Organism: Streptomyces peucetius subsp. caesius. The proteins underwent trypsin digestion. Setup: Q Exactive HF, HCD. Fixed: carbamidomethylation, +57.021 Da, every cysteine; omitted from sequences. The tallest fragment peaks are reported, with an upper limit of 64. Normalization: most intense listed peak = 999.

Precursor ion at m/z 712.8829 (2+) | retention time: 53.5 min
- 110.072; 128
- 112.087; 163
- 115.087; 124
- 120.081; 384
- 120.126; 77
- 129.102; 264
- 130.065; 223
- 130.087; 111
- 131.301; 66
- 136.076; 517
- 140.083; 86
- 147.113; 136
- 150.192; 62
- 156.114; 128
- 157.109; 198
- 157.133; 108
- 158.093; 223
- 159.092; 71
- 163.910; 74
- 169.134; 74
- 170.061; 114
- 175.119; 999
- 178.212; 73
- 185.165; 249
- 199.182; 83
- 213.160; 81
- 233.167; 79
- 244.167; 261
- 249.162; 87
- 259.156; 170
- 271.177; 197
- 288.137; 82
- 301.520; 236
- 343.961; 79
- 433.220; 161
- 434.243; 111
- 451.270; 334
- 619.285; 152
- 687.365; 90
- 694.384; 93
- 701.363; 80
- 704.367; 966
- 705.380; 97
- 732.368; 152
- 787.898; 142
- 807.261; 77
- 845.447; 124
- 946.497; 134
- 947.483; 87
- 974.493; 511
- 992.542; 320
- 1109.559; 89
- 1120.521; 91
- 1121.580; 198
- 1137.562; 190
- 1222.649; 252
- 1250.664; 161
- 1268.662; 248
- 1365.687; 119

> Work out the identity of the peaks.
112.087 is imm. R-NH3 | 120.081 is imm. F | 136.076 is imm. Y | 157.109 is y1-H2O | 158.093 is y1-NH3 | 175.119 is y1 | 271.177 is y2-NH3 | 433.220 is b3 | 434.243 is y3-NH3 | 451.270 is y3 | 619.285 is b5 | 704.367 is precursor-NH3²⁺ | 732.368 is b6 | 845.447 is b7 | 946.497 is a8 | 974.493 is b8 | 992.542 is y8 | 1109.559 is a9 | 1120.521 is b9-NH3 | 1121.580 is y9 | 1137.562 is b9 | 1268.662 is y10

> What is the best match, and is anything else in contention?
RFEGELLEYLR
Posterior probability: 99%
Other possibilities: n/a

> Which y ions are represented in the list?
y1, y3, y8, y9 and y10.

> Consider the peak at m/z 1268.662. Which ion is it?
The signal at m/z 1268.662 corresponds to y10, namely the last 10 residues (FEGELLEYLR), charge 1+.

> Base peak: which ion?
m/z 175.119 corresponds to y1, i.e. the last residue (R), charge 1+.